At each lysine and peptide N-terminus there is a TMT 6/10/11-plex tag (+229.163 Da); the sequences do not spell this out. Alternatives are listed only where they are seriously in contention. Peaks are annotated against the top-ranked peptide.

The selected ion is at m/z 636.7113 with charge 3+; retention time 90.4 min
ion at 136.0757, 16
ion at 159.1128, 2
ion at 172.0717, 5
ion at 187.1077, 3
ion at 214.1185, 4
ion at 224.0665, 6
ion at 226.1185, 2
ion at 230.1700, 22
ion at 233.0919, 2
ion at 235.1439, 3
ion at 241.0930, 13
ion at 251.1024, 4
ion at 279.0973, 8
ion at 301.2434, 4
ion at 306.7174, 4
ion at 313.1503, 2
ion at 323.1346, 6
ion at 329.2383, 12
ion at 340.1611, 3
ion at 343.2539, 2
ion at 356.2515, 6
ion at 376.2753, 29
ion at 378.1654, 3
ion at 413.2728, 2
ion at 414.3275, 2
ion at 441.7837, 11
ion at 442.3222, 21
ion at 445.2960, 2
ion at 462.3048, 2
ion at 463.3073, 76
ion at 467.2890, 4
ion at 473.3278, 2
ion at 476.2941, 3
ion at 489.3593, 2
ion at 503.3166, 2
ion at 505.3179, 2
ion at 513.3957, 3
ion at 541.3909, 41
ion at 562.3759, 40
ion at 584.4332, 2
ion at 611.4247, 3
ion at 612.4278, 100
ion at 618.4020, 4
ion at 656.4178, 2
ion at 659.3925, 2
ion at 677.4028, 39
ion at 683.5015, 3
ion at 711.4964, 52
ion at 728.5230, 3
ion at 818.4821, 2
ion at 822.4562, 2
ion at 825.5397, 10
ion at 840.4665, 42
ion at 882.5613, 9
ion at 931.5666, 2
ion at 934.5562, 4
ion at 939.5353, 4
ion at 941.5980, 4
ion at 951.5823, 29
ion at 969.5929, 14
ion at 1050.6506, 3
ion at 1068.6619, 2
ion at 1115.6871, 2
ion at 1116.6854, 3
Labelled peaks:
y1	376.2753
y2	463.3073
y3	562.3759
y4	677.4028
y5	840.4665
y6	939.5353
b1	329.2383
b2	442.3222
b3	541.3909
b4	612.4278
b5	711.4964
b6	825.5397
b7	882.5613
b8	969.5929
b9	1068.6619
y2-H2O	445.2960
y4-H2O	659.3925
y5-H2O	822.4562
b8-H2O	951.5823
b9-H2O	1050.6506
a1	301.2434
a2	414.3275
a3	513.3957
a4	584.4332
a5	683.5015
a8	941.5980
int(SV-CO)	159.1128
int(NG)	172.0717
int(SV)	187.1077
int(VN)	214.1185
int(YD-CO)	251.1024
int(YD)	279.0973
int(VYD)	378.1654
Y immonium	136.0757
cleaved tag	230.1700
Putative peptide: VLVAVNGSVYDVSK (0.99)
Modifications: only the fixed ones | Theoretical neutral mass: 1907.1134 Da | Matched intensity: 86% | Bond coverage: 13 of 13 | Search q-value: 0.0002 | Protein: LD12946p (MSBP, Q9VXM4) | Residues: 100-113 | Taxon: Drosophila melanogaster | Measured neutral mass: 1907.112 Da | Residues whose order the peaks leave open: none

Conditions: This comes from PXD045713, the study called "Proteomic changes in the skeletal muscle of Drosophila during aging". Derived from Drosophila melanogaster. Sample conditions: run type: fraction series; strain: w1118; material: thorax (skeletal muscle), male; mixed conditions: age 1 week and 8 weeks; fraction: 8. The protease used was trypsin. Recorded with HCD fragmentation (instrument: Orbitrap Fusion).